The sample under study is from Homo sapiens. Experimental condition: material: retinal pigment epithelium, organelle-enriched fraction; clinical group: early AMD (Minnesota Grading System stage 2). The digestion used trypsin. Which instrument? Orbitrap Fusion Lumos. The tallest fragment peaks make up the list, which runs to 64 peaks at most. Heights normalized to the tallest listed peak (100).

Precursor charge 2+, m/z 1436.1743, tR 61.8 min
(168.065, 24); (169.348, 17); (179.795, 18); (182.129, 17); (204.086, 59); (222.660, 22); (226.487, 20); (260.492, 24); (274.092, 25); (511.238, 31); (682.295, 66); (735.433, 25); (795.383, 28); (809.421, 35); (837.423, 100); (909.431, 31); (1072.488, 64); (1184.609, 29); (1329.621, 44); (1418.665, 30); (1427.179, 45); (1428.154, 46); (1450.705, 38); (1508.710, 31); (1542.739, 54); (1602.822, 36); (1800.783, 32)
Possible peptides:
* VSVNGATAHPHIENDGTVYNIGNC[Carbamidomethyl]FGK: fairly high
Modified residues: carbamidomethylation on C24; Chemical formula: C123H187N37O41S; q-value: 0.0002; Protein: Retinoid isomerohydrolase (RPE65, Q16518); Protein positions: 172-198; Precursor neutral mass: 2870.334 Da; Termini: one end was not made by the enzyme
Peak annotations:
511.238,y4
682.295,y6
795.383,y7
837.423,b9
909.431,y8
1072.488,y9
1184.609,b12
1329.621,y12
1427.179,precursor-H2O++
1542.739,b15